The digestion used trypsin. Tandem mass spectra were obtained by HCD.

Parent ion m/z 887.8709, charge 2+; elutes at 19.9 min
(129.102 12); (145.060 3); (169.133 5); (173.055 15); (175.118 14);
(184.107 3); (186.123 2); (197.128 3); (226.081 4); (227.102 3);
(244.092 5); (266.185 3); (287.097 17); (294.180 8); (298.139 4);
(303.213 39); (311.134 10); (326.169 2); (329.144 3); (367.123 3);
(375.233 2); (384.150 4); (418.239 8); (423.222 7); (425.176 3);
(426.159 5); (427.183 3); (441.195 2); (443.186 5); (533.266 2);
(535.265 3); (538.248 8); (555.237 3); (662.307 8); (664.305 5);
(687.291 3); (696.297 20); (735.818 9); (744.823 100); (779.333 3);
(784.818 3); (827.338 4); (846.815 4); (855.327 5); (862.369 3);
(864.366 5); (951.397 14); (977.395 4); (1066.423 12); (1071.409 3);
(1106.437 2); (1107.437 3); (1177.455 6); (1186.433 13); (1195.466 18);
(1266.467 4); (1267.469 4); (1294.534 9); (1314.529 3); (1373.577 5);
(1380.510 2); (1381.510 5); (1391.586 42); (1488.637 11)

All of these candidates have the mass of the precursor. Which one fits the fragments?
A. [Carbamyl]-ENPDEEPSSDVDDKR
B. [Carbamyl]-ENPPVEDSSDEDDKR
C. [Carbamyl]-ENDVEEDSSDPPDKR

The answer is B, [Carbamyl]-ENPPVEDSSDEDDKR. Counting the matched b and y ions gives 11 for A, 17 for B and 7 for C.

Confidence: very high
What each peak is:
mz,ion
175.118,y1
303.213,y2
418.239,y3
533.266,y4
662.307,y5
864.366,y7
951.397,y8
1066.423,y9
1195.466,y10
1294.534,y11
1391.586,y12
696.297,y12^2+
1488.637,y13
744.823,y13^2+
173.055,b1
287.097,b2
384.150,b3
1177.455,y10-18
1373.577,y12-18
687.291,y12-18^2+
735.818,y13-18^2+
367.123,b3-17
145.060,a1
169.133,internal-PV-28
197.128,internal-PV
294.180,internal-PPV
326.169,internal-PVE
423.222,internal-PPVE
441.195,internal-PVED
538.248,internal-PPVED